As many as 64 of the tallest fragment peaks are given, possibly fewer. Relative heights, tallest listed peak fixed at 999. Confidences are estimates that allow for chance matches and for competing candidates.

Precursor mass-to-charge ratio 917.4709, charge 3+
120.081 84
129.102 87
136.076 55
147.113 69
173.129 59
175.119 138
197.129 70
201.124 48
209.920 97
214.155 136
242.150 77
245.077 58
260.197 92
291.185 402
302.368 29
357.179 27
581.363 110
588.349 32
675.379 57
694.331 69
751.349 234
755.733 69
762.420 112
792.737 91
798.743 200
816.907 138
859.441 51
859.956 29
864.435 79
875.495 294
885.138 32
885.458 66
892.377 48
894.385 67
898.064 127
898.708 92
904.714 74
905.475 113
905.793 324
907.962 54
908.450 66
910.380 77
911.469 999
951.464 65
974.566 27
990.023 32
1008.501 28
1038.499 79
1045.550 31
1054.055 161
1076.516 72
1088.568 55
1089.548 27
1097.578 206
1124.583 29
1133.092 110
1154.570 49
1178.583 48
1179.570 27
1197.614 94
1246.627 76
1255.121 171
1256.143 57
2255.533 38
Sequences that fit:
  QLDEASGANDEIVQLRSEVDHLRR - 90%
Chemical formula: C113H188N38O42 | Monoisotopic mass: 2749.3743 Da | Precursor error: +6.0 ppm | Cleavages seen: 9 of 23
What each peak is:
m/z 911.47: precursor-H2O^3+
m/z 291.19: y4^2+
m/z 875.50: y14^2+
m/z 1097.58: y19^2+
m/z 798.74: y21^3+
m/z 1255.12: y22^2+
m/z 1054.06: y18^2+
m/z 175.12: y1
m/z 214.16: a2
m/z 1133.09: y20^2+
m/z 581.36: y4
m/z 1197.61: y21^2+
m/z 242.15: b2
m/z 1246.63: y22-NH3^2+
m/z 1076.52: b20-H2O^2+
m/z 245.08: internal DE
m/z 1088.57: y19-H2O^2+
m/z 990.02: y16^2+
m/z 1045.55: y18-NH3^2+
m/z 1124.58: y20-NH3^2+
m/z 357.18: b3

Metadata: Sample from Homo sapiens. The sample: material: cultured breast cancer cells. Digest: trypsin. MS/MS fragmentation: HCD.